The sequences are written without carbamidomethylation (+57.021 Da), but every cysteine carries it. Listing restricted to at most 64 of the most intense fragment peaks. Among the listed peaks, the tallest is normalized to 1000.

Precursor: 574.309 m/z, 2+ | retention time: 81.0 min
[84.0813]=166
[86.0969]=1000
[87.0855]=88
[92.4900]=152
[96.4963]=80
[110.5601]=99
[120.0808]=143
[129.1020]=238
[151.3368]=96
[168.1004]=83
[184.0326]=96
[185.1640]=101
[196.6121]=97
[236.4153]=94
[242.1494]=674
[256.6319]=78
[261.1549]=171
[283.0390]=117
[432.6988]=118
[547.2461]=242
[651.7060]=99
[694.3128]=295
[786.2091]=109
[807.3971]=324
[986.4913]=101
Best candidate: AGLVLFGNDNK
Posterior probability: 0.99
PTMs: none
Molecular formula: C51H82N14O16
Theoretical neutral mass: 1146.6033 Da
Share of listed intensity explained: 67%
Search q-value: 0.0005
Taxon: Sparus aurata
Order taken from the database: A1-L3, G7-D9, N10-K11
Peak assignments: 84.0813 K-NH3 immonium | 86.0969 L/I immonium | 120.0808 F immonium | 129.1020 y1-H2O+ | 242.1494 b3+ | 261.1549 y2+ | 547.2461 y5+ | 694.3128 y6+ | 807.3971 y7+

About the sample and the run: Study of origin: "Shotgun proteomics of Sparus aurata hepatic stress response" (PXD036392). The sample was prepared from Sparus aurata. Protease used: trypsin. Data were collected on Q Exactive.